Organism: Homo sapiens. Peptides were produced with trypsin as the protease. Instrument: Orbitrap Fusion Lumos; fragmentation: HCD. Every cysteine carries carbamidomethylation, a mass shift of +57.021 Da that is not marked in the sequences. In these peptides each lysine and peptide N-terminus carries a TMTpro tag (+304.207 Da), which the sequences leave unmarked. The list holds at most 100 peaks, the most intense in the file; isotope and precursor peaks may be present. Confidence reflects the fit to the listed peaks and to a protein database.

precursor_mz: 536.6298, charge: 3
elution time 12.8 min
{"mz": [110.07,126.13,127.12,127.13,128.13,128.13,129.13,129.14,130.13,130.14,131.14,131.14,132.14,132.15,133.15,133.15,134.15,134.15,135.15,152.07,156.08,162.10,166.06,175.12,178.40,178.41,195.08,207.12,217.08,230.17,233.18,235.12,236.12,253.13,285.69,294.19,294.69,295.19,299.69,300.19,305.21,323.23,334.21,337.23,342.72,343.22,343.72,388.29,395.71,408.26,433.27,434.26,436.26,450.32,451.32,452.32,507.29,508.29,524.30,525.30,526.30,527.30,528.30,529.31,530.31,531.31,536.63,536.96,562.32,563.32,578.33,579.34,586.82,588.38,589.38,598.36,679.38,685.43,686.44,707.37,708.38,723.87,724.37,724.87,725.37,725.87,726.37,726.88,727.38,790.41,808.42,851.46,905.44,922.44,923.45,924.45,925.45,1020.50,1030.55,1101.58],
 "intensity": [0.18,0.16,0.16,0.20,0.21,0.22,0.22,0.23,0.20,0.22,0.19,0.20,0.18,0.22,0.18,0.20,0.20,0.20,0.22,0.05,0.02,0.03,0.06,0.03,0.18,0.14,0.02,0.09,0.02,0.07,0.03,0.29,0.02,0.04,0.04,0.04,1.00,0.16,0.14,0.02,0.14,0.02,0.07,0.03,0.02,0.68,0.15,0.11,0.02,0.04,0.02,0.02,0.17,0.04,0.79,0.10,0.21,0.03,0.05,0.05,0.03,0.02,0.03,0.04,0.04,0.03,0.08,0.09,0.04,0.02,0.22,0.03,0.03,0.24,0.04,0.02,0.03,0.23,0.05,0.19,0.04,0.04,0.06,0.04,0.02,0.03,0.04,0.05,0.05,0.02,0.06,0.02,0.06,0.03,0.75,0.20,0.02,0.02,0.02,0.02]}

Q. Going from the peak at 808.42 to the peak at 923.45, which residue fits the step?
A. The peaks are 115.03 apart, matching aspartate (D) with residue mass 115.03.

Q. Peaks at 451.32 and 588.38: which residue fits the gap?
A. Observed 137.06, residue mass 137.06, matched to histidine (H).

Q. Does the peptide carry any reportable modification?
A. Negative.

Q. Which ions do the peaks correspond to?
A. 451.32 (y1 +K); 588.38 (y2 +H); 294.69 (y2 2+); 685.43 (y3 +P); 343.22 (y3 2+); 1030.55 (y6 +ETD); 1101.58 (y7 +A); 586.82 (y8 2+ +A); 436.26 (b1 +M); 507.29 (b2 +A); 578.33 (b3 +A); 707.37 (b4 +E); 808.42 (b5 +T); 923.45 (b6 +D); 1020.50 (b7 +P); 790.41 (b5-H2O); 905.44 (b6-H2O); 408.26 (a1); 679.38 (a4); 536.63 (prec 3+); 207.12 (int PH-CO); 217.08 (int TD); 235.12 (int PH); 110.07 (imm H); 305.21 (intact tag); 126.13 (reporter ion); 127.12 (reporter ion); 127.13 (reporter ion); 128.13 (reporter ion); 128.13 (reporter ion); 129.13 (reporter ion); 129.14 (reporter ion); 130.13 (reporter ion); 130.14 (reporter ion); 131.14 (reporter ion); 131.14 (reporter ion); 132.14 (reporter ion); 132.15 (reporter ion); 133.15 (reporter ion); 133.15 (reporter ion); 134.15 (reporter ion); 134.15 (reporter ion); 135.15 (reporter ion); 236.12 (int PH iso1); 295.19 (y2 2+ iso1); 343.72 (y3 2+ iso1); 452.32 (y1 iso1); 508.29 (b2 iso1); 536.96 (prec 3+ iso1); 579.34 (b3 iso1); 589.38 (y2 iso1); 686.44 (y3 iso1); 708.38 (b4 iso1); 924.45 (b6 iso1); 925.45 (b6 iso2)

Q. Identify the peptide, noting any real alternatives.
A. MAAETDPHK
Confidence: high, 99%

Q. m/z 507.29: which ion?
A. The ion b2 accounts for m/z 507.29: the first 2 residues (MA), charge 1+.